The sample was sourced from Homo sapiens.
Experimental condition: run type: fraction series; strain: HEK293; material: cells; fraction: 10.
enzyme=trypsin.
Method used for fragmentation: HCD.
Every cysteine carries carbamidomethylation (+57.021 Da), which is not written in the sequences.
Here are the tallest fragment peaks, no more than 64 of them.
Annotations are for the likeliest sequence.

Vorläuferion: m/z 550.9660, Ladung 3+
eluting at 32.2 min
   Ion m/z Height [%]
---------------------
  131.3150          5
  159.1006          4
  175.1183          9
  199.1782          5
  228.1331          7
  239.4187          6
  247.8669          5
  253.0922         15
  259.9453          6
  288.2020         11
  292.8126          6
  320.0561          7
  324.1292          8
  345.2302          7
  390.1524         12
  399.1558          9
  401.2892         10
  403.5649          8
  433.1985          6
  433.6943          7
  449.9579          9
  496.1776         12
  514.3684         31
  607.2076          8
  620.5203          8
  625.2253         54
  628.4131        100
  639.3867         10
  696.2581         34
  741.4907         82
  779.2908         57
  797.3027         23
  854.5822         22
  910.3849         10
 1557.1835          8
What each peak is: {"175.1183": "y1 +R", "288.2020": "y2 +L", "401.2892": "y3 +L", "514.3684": "y4 +L", "628.4131": "y5 +N", "741.4907": "y6 +L", "854.5822": "y7 +L", "253.0922": "b2 +HD", "324.1292": "b3 +A", "496.1776": "b5 +DG", "625.2253": "b6 +Q(deam)", "696.2581": "b7 +A", "797.3027": "b8 +T", "399.1558": "b8++", "910.3849": "b9 +L", "607.2076": "b6-H2O", "779.2908": "b8-H2O", "390.1524": "b8-H2O++", "228.1331": "internal-LN"}
What it could be:
* HDADGQ(deam)ATLLNLLLR - 99%
Formula: C71H119N21O24
Calculated mass: 1649.8737 Da
Precursor error: +1.5 ppm
Intensity explained: 83%
Bond coverage: 12 of 14
Stretches of unproven order: H1-D2, D4-G5